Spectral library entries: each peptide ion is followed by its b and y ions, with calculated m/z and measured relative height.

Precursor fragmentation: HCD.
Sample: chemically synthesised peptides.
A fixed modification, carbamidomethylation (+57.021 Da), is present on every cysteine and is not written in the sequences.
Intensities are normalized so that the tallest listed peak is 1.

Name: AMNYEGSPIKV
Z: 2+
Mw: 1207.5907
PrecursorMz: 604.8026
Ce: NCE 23
peak_mz: [118.0863, 203.0849, 246.1812, 317.1278, 456.3181, 503.7638, 569.2841, 600.3715, 729.4141, 892.4775, 963.4241, 1006.5204]
height: [0.22, 0.32, 0.46, 0.29, 0.38, 0.24, 0.42, 0.53, 0.33, 0.49, 0.27, 1.00]
label: ["y1", "b2", "y2", "b3", "y4", "y9^2", "y10^2", "y6", "y7", "y8", "b9", "y9"]

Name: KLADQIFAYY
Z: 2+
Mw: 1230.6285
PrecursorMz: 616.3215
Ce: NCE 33
peak_mz: [182.0812, 242.1863, 278.6581, 313.2234, 335.2001, 345.1445, 408.7343, 416.1816, 428.2504, 444.2529, 556.3090, 563.2500, 669.3930, 816.4614, 887.4985, 1050.5619]
height: [0.95, 0.01, 0.01, 0.05, 0.06, 0.69, 0.06, 0.01, 0.03, 0.02, 0.21, 0.01, 0.62, 0.39, 1.00, 0.21]
label: ["y1", "b2", "b5^2", "b3", "b6^2", "y2", "b7^2", "y3", "b4", "b8^2", "b5", "y4", "b6", "b7", "b8", "b9"]

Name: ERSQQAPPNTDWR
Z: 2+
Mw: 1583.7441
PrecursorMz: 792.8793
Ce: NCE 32
peak_mz: [175.1190, 286.1510, 361.1983, 373.1830, 443.2143, 476.2252, 501.2416, 629.3002, 700.3373, 728.3580, 788.3686, 797.3900, 885.4213, 956.4584, 1008.4857, 1084.5171, 1109.5334, 1212.5756, 1224.5603, 1299.6077, 1410.6396]
height: [0.06, 0.02, 1.00, 0.01, 0.01, 0.01, 0.01, 0.03, 0.12, 0.13, 0.01, 0.02, 0.16, 0.04, 0.02, 0.02, 0.01, 0.01, 0.71, 0.03, 0.02]
label: ["y1", "b2", "y2", "b3", "y7^2", "y3", "b4", "b5", "b6", "y12^2", "y6", "b7", "y7", "y8", "b9", "y9", "b10", "y10", "b11", "y11", "b12"]

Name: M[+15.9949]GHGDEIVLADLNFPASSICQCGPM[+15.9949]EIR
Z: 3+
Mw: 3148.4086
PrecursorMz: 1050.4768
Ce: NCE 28
peak_mz: [175.1190, 288.2030, 417.2456, 428.1869, 484.7289, 520.2475, 577.7610, 634.3030, 661.3338, 691.3245, 718.3552, 756.2981, 764.8586, 811.3602, 855.3665, 878.3859, 884.8944, 968.4506, 1006.4445, 1039.4877, 1072.4930, 1154.5146, 1166.4751, 1267.5988, 1279.5592, 1381.6416, 1453.6233, 1528.7101, 1621.7131]
height: [0.28, 0.17, 0.10, 0.14, 0.19, 0.12, 0.60, 0.12, 0.16, 0.15, 0.38, 0.29, 0.66, 1.00, 0.59, 0.24, 0.29, 0.37, 0.16, 0.34, 0.09, 0.38, 0.42, 0.23, 0.15, 0.27, 0.11, 0.35, 0.62]
label: ["y1", "y2", "y3", "b8^2", "b9^2", "b10^2", "b11^2", "b12^2", "y5", "b13^2", "y6", "b7", "b14^2", "y14^2", "b8", "y7", "y15^2", "b9", "y8", "b10", "b20^2", "b11", "y9", "b12", "y10", "b13", "y12", "b14", "y14"]

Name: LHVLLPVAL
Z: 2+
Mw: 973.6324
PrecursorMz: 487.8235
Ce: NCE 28
peak_mz: [132.1019, 203.1390, 251.1503, 337.2234, 350.2187, 386.7576, 399.2602, 422.2762, 463.3027, 576.3868, 673.4396, 772.5080, 843.5451]
height: [0.40, 0.69, 0.09, 0.42, 0.19, 0.04, 0.10, 0.04, 0.28, 1.00, 0.11, 0.55, 0.21]
label: ["y1", "y2", "b2", "b6^2", "b3", "b7^2", "y4", "b8^2", "b4", "b5", "b6", "b7", "b8"]